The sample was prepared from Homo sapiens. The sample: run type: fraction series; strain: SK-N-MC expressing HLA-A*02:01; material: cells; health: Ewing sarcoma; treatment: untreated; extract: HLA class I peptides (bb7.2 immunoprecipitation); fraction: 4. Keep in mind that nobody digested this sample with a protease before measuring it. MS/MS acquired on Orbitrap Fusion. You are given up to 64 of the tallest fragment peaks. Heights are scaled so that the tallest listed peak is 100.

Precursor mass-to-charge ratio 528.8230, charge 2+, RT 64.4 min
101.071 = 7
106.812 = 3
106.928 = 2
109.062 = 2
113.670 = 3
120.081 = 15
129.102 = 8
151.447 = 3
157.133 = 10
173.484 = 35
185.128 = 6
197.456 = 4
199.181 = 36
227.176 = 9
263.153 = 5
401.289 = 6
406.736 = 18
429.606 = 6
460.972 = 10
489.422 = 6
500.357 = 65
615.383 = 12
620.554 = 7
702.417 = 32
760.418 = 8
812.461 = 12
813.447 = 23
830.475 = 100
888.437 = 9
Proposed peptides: {"LLQSDVRLL": "near certain, 99%"}
Precursor error: -2.3 ppm
Explained intensity: 69%
Backbone bonds with an ion: 6 of 8
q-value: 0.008
Source protein: Plectin (PLEC, Q15149)
Protein positions: 555-563
Organism: Homo sapiens
Precursor neutral mass: 1055.631 Da
What each peak is:
* 101.07 = Imm-Q
* 199.18 = a2+
* 227.18 = b2+
* 401.29 = y3+
* 406.74 = b7++
* 500.36 = y4+
* 615.38 = y5+
* 702.42 = y6+
* 812.46 = b7+
* 813.45 = y7-NH3+
* 830.48 = y7+